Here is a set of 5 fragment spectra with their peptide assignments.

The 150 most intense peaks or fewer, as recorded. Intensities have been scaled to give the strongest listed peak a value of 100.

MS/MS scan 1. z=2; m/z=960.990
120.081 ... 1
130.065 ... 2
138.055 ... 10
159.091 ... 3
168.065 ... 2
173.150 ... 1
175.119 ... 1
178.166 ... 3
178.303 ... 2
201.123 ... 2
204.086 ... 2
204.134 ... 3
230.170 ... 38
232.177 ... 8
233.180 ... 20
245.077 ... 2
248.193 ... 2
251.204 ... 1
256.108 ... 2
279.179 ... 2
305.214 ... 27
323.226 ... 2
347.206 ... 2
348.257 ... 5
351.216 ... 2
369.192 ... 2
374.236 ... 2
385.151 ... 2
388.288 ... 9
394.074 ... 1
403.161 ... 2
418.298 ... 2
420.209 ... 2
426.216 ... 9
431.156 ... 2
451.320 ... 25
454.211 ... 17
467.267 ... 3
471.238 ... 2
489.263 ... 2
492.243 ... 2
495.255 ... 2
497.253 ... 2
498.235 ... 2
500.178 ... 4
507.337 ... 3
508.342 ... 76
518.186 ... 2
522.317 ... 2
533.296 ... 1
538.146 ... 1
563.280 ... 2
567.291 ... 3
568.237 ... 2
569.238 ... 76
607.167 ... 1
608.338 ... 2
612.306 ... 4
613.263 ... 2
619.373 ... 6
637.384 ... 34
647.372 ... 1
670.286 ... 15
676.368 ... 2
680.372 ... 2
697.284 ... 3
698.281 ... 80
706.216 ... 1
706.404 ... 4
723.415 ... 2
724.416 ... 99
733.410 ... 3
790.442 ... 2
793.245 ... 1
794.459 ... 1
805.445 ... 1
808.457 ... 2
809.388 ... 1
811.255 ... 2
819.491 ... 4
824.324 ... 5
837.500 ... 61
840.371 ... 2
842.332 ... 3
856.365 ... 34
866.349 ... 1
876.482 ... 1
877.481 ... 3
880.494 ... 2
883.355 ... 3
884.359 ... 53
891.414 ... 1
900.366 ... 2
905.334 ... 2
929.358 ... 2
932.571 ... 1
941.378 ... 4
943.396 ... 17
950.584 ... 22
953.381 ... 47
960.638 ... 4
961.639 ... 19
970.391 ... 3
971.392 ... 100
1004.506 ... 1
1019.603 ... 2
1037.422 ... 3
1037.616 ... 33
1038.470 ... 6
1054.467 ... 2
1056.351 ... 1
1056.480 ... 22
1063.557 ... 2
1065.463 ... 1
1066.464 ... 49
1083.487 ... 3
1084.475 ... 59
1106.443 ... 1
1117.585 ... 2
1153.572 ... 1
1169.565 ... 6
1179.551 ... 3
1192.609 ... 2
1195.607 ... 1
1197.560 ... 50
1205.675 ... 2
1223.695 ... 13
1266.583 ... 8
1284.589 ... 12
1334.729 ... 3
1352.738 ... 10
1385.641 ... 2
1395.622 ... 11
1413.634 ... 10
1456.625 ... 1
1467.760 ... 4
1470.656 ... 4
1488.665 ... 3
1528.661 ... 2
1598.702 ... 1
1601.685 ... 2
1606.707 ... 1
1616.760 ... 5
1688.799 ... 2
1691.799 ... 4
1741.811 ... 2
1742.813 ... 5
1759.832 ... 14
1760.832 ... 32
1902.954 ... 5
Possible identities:
  [+304.2071]-C[+45.9877]DEWSIISEGK[+304.2071] (0.90)
Ions assigned: imm W at 159.091, internal SI at 201.123, internal DE at 245.077, cleaved tag at 305.214, internal EWS-H2O at 385.151, internal EWS at 403.161, a1 at 426.216, internal DEW at 431.156, y1 at 451.320, b1 at 454.211, y2 at 508.342, internal DEWS at 518.186, b2 at 569.238, y3-H2O at 619.373, y3 at 637.384, a3 at 670.286, b3 at 698.281, y4-H2O at 706.404, y4 at 724.416, y5-H2O at 819.491, y5 at 837.500, a4 at 856.365, b4-H2O at 866.349, b4 at 884.359, y6-H2O at 932.571, a5 at 943.396, y6 at 950.584, b5-H2O at 953.381, b5 at 971.392, y7-H2O at 1019.603, y7 at 1037.616, a6 at 1056.480, b6-H2O at 1066.464, b6 at 1084.475, a7 at 1169.565, b7-H2O at 1179.551, b7 at 1197.560, y8-H2O at 1205.675, y8 at 1223.695, b8-H2O at 1266.583, b8 at 1284.589, y9-H2O at 1334.729, y9 at 1352.738, a9 at 1385.641, b9-H2O at 1395.622, b9 at 1413.634, y10 at 1467.760, b10 at 1470.656

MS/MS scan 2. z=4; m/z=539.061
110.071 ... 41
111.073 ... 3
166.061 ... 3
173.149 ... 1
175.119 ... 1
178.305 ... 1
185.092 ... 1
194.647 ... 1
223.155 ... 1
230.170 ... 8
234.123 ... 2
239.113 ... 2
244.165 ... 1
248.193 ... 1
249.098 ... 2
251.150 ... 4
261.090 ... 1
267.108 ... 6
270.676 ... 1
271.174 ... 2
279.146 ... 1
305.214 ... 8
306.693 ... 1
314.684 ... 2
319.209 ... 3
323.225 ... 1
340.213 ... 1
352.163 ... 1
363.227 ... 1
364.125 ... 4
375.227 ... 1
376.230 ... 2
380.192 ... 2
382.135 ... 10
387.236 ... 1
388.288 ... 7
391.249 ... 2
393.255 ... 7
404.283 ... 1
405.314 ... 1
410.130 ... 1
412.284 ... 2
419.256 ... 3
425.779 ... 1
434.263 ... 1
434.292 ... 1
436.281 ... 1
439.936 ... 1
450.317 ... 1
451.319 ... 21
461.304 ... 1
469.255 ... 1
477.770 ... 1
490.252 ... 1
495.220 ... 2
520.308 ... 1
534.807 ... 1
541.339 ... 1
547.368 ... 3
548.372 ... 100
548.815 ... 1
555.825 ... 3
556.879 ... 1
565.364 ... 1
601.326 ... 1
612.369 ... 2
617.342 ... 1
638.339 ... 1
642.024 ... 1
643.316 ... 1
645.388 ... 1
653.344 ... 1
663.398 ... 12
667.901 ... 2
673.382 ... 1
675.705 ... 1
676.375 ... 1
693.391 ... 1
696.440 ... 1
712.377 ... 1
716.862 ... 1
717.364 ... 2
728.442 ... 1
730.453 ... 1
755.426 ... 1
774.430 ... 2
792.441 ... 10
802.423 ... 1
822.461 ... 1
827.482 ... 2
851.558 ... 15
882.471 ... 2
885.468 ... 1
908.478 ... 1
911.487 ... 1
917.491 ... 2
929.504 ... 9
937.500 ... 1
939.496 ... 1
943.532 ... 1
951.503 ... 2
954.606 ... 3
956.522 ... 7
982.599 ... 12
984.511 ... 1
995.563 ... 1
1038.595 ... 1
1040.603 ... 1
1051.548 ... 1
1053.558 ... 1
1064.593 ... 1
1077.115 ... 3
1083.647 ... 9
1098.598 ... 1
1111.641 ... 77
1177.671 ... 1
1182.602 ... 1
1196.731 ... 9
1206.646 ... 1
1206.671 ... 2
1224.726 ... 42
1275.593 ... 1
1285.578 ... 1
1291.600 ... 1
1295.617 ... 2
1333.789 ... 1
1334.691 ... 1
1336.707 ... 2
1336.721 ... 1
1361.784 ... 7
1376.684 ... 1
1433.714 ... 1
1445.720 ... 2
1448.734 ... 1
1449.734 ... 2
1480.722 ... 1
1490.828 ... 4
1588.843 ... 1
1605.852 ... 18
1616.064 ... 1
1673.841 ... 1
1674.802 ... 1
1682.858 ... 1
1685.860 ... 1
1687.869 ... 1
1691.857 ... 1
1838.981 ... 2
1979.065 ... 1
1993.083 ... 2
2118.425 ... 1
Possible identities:
  [TMTpro]-NK[TMTpro]MEIHEDPK[TMTpro] (0.99)
PTMs: a TMTpro tag on the N-terminus, a TMTpro tag on K2 and a TMTpro tag on K10
Protein match: Myosin-binding protein C, fast-type (Mybpc2, Q5XKE0)
Stretches of unproven order: none
Ions assigned: imm H at 110.071, imm H isotope at 111.073, internal IH-CO at 223.155, internal HE-CO at 239.113, internal HE-H2O at 249.098, internal IH at 251.150, internal ME at 261.090, internal HE at 267.108, cleaved tag at 305.214, internal HED-H2O at 364.125, internal EIH at 380.192, internal HED at 382.135, b1 at 419.256, y1-NH3 at 434.292, y1 at 451.319, internal IHED at 495.220, precursor-NH3^4+ at 534.807, y2 at 548.372, y3-H2O at 645.388, y3 at 663.398, internal K[TMTpro]ME at 693.391, y4-H2O at 774.430, y4 at 792.441, b2 at 851.558, y5-H2O at 911.487, y5 at 929.504, a3 at 954.606, b3 at 982.599, precursor^2+ at 1077.115, a4 at 1083.647, b4 at 1111.641, a5 at 1196.731, b5 at 1224.726, a6 at 1333.789, b6 at 1361.784, b7 at 1490.828, b8 at 1605.852

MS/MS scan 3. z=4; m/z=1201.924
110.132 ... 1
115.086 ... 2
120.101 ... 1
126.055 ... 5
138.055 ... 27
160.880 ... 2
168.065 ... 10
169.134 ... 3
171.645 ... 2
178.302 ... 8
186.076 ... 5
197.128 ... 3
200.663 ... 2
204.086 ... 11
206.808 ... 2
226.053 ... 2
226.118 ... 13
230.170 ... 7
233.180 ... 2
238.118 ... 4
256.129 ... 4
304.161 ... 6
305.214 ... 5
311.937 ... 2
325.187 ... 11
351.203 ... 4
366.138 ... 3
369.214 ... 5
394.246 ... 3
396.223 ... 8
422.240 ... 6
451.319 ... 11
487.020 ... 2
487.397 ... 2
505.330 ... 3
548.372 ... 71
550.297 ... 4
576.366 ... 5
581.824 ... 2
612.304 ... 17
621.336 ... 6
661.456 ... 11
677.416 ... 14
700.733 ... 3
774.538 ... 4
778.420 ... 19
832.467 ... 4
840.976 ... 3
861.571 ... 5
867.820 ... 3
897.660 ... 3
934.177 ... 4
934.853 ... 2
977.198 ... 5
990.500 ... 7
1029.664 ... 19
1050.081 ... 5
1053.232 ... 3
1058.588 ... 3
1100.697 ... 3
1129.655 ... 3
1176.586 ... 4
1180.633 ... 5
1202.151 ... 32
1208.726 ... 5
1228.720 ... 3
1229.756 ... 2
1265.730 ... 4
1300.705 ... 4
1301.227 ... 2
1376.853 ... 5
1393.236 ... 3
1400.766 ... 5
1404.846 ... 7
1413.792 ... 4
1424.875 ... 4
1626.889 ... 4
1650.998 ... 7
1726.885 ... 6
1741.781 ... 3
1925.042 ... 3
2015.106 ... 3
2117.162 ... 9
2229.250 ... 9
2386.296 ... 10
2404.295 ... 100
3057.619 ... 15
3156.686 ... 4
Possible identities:
  [TMTpro]-DREAK[TMTpro]PVPQEQQTLPSVSAEQEVPQPVQAPASLLPK[TMTpro] (0.90)
PTMs: a TMTpro tag on the N-terminus, a TMTpro tag on K5 and a TMTpro tag on K36
Protein match: Uncharacterized protein C1orf198 homolog (Q8C3W1)
Stretches of unproven order: D1-K5, P6-V7, P8-Q12, P15-Q25, P26-Q28, P30-A31
Ions assigned: internal PAS-H2O at 238.118, internal PAS at 256.129, cleaved tag at 305.214, internal VPQ at 325.187, internal PASL at 369.214, internal PVQA at 396.223, internal PVPQ at 422.240, y1 at 451.319, y2 at 548.372, internal PQPVQ at 550.297, internal PQPVQA at 621.336, y3 at 661.456, y4 at 774.538, y5 at 861.571, y7 at 1029.664, b13-NH3^2+ at 1050.081, b13^2+ at 1058.588, y8 at 1100.697, b5 at 1208.726, a7 at 1376.853, b7 at 1404.846, y11 at 1424.875, b12 at 2015.106, b14 at 2229.250

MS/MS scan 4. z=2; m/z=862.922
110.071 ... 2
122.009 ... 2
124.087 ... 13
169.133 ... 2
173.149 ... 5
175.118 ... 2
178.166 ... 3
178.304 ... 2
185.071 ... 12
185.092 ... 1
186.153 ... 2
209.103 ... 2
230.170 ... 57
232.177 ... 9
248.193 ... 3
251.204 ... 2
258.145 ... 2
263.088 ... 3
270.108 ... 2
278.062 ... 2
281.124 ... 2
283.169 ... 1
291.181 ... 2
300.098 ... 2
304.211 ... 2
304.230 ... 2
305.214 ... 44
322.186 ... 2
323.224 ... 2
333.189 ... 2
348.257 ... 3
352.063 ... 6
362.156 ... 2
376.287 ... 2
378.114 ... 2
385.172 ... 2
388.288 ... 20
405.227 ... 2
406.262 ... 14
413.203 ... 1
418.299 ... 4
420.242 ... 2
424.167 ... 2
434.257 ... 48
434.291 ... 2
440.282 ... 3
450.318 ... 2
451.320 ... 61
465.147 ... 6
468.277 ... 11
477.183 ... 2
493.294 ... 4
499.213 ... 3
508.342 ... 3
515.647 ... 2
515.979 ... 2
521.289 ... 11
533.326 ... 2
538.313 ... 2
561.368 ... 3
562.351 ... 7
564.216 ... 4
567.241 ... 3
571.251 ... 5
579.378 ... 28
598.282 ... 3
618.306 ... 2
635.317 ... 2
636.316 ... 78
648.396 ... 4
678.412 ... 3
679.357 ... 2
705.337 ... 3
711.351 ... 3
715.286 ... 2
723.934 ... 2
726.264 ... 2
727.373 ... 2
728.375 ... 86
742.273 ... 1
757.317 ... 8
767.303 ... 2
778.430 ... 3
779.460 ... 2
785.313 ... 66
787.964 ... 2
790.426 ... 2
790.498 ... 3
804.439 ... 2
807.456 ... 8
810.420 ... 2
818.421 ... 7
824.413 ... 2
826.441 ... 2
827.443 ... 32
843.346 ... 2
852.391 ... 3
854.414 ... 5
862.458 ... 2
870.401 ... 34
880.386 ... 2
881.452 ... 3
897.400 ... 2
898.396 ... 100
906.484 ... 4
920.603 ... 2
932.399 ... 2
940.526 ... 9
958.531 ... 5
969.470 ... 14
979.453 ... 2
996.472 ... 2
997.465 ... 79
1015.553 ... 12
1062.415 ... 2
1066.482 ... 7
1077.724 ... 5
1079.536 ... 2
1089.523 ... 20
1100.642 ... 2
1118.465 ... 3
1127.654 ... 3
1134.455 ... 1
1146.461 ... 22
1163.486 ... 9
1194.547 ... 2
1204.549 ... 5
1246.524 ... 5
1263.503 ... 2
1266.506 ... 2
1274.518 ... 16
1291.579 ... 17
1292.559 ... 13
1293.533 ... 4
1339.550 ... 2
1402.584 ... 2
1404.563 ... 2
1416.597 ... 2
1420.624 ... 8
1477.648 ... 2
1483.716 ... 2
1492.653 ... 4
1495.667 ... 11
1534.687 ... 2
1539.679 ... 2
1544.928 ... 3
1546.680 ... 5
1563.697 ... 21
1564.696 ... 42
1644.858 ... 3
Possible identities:
  [+304.2071]-ESDC[+45.9877]LVC[+45.9877]QK[+304.2071] (0.90)
Protein match: Epidermal growth factor receptor (Egfr, Q01279)
Ions assigned: internal C[+45.9877]L at 263.088, internal C[+45.9877]Q at 278.062, cleaved tag at 305.214, internal SDC[+45.9877] at 352.063, internal C[+45.9877]LV at 362.156, internal DC[+45.9877]L at 378.114, a1 at 406.262, b1 at 434.257, y1-NH3 at 434.291, y1 at 451.320, internal SDC[+45.9877]L at 465.147, internal DC[+45.9877]LV at 477.183, a2 at 493.294, b2 at 521.289, y2-H2O at 561.368, y2-NH3 at 562.351, y2 at 579.378, b3-H2O at 618.306, b3 at 636.316, y3-NH3 at 711.351, y3 at 728.375, a4 at 757.317, b4-H2O at 767.303, b4 at 785.313, y4-NH3 at 810.420, y4 at 827.443, precursor-NH3^2+ at 854.414, a5 at 870.401, b5-H2O at 880.386, b5 at 898.396, y5 at 940.526, a6 at 969.470, b6-H2O at 979.453, b6 at 997.465, y6 at 1089.523, a7 at 1118.465, b7 at 1146.461, y7 at 1204.549, a8 at 1246.524, b8 at 1274.518, y8 at 1291.579

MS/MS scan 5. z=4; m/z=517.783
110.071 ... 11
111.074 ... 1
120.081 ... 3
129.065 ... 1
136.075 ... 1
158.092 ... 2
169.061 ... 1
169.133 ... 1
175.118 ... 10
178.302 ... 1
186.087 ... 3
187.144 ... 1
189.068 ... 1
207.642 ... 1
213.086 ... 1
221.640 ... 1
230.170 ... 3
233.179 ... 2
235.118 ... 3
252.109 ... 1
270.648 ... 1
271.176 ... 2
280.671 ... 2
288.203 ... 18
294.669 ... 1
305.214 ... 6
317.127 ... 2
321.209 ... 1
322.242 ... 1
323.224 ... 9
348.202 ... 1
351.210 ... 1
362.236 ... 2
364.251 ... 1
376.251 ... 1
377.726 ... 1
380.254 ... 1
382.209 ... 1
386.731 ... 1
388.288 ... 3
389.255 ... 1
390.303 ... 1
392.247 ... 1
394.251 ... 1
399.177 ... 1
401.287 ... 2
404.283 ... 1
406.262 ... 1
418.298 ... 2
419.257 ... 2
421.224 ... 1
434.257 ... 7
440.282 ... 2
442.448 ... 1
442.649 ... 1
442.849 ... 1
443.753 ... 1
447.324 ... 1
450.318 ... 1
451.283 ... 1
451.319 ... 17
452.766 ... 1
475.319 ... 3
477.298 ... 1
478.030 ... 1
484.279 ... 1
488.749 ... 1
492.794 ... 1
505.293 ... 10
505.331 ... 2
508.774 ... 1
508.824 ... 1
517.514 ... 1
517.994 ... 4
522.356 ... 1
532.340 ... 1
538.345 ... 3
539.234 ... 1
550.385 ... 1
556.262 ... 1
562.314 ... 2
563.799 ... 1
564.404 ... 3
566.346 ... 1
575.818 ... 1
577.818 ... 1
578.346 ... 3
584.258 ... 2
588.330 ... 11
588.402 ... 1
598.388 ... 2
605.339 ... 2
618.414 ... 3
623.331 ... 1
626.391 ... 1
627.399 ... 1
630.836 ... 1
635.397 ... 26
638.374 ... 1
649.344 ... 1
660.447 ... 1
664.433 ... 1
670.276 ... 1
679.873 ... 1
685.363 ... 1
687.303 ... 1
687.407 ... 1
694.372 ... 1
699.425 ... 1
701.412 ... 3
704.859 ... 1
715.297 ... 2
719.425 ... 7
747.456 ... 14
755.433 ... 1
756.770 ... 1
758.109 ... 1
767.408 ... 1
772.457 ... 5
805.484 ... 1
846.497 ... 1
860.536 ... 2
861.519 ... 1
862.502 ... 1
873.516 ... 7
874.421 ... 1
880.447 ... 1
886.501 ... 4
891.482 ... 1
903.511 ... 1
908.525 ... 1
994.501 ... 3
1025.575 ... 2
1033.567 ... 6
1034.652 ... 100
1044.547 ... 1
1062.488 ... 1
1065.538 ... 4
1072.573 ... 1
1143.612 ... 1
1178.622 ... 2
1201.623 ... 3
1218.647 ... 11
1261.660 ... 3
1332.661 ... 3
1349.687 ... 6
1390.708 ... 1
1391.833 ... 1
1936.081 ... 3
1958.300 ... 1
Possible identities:
  [TMTpro]-EATIMGQFNHPHILR (0.99)
PTMs: a TMTpro tag on the N-terminus
Protein match: Ephrin type-A receptor 1 (Epha1, Q60750)
Stretches of unproven order: T3-I4, G6-Q7
Ions assigned: imm H at 110.071, imm H isotope at 111.074, imm F at 120.081, y1-NH3 at 158.092, y1 at 175.118, y2-NH3 at 271.176, y2 at 288.203, cleaved tag at 305.214, internal MGQ at 317.127, internal PHI at 348.202, y6^2+ at 386.731, internal FNH at 399.177, y3 at 401.287, a1 at 406.262, b1 at 434.257, y7^2+ at 443.753, a2 at 477.298, b2 at 505.293, y8-NH3^2+ at 508.774, y4 at 538.345, a3 at 578.346, b3-H2O at 588.330, y5 at 635.397, b4-H2O at 701.412, b4 at 719.425, y6-NH3 at 755.433, y6 at 772.457, y7 at 886.501, y8 at 1033.567, y10-NH3 at 1201.623, y10 at 1218.647, y11-NH3 at 1332.661, y11 at 1349.687

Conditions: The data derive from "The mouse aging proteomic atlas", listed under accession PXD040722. Species: Mus musculus. Digest: trypsin. The experiment used Orbitrap Fusion Lumos as its mass spectrometer.